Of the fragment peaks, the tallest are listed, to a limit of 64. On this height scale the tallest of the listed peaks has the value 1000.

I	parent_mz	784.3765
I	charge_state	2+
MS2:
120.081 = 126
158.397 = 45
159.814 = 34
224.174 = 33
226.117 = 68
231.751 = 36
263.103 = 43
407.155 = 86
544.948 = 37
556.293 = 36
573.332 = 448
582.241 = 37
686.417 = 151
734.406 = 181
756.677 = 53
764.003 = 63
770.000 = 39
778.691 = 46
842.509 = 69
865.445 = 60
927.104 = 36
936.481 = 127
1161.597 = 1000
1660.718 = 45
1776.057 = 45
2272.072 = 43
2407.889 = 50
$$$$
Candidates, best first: {"SGFDPQAMPTFLEK": "90%"}
Elemental formula: C71H106N16O22S; Calculated mass: 1566.7388 Da; Precursor error: -0.2 ppm; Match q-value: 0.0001; Neutral mass: 1566.738 Da
Assignments:
1161.597 → y10
734.406 → y6
936.481 → y8
120.081 → imm. F
407.155 → b4
226.117 → internal PQ
865.445 → y7
263.103 → internal FD

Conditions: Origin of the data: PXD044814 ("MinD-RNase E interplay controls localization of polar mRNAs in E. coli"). This sample is of Escherichia coli origin. Minicells purified and lysed; anti-GFP pull-down of MS2-GFP-bound mRNA-protein complexes; on-bead trypsin digestion, C18 stage tips; nano-UPLC (Easy-nLC1000) 240-min gradient on Q Exactive Plus, HCD; MaxQuant/Perseus analysis. The sample: strain: chi1488 (minicell-producing); material: minicells (cell poles); extract: anti-GFP pull-down of MS2-GFP-bound RNA, on-bead tryptic digest. Digest: trypsin. These spectra were measured on Q Exactive Plus. Multiply charged fragments may be listed at their singly charged m/z, since the data were charge-deconvoluted.